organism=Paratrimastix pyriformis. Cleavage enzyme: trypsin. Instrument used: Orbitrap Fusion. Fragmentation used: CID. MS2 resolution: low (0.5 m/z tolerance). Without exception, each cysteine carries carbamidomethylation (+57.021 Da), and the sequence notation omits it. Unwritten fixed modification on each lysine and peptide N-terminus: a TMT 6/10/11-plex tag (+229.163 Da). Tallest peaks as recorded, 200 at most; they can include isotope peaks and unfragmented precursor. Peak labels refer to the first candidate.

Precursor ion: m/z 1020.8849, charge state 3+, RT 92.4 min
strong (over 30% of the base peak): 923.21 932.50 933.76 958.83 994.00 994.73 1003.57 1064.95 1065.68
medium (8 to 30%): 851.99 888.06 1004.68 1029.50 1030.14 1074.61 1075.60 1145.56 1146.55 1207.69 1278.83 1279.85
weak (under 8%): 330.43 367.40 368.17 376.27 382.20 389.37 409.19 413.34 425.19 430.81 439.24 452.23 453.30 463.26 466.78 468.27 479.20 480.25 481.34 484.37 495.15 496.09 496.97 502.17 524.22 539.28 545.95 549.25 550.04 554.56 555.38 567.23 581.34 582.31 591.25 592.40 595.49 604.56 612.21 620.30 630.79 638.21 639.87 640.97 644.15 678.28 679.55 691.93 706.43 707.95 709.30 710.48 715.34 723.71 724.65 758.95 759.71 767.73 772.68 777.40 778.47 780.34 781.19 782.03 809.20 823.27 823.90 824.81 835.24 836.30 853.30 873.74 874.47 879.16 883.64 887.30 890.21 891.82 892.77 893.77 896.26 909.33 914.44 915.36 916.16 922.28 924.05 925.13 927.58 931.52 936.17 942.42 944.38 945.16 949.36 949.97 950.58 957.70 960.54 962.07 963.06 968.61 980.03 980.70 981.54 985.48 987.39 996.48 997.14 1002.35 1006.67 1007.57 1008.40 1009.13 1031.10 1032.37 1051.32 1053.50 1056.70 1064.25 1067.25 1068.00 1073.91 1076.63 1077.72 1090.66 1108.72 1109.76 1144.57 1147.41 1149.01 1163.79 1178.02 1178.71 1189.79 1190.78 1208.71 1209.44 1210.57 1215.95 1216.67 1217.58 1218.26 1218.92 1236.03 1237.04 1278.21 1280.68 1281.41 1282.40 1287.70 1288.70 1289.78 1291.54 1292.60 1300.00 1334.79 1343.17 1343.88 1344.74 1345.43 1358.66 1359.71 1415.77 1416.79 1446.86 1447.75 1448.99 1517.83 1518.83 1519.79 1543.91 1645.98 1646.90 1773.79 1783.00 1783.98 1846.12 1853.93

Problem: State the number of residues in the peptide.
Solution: 27 amino acid residues.

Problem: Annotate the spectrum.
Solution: 591.25: y(3) +QSK; 932.50: y(6) +PED; 1003.57: y(7) +A; 1074.61: y(8) +A; 1145.56: y(9) +A; 1216.67: y(10) +A; 1287.70: y(11) +A; 1415.77: y(13) +GA; 927.58: y(18)^2; 480.25: b(2) +HL; 777.40: b(5) +PTV; 1207.69: b(9); 1278.83: b(10) +A; 639.87: b(10)^2; 759.71: b(13)^2 +PAA; 851.99: b(15)^2 +QG; 923.21: b(17)^2 +AA; 958.83: b(18)^2 +A; 994.00: b(19)^2 +A; 1029.50: b(20)^2 +A; 1064.95: b(21)^2 +A; 1189.79: b(9)-H2O; 481.34: b(2) 13C; 592.40: y(3) 13C; 778.47: b(5) 13C; 1004.68: y(7) 13C; 1075.60: y(8) 13C; 1146.55: y(9) 13C; 1190.78: b(9)-H2O 13C; 1208.71: b(9) 13C; 1217.58: y(10) 13C; 1279.85: b(10) 13C; 1288.70: y(11) 13C; 1416.79: y(13) 13C

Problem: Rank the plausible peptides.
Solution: HLPTVTETVAPAAQGAAAAAAPEDQSK, 99%

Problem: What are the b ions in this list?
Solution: b2, b5, b9, b10, b13, b15, b17, b18, b19, b20 and b21.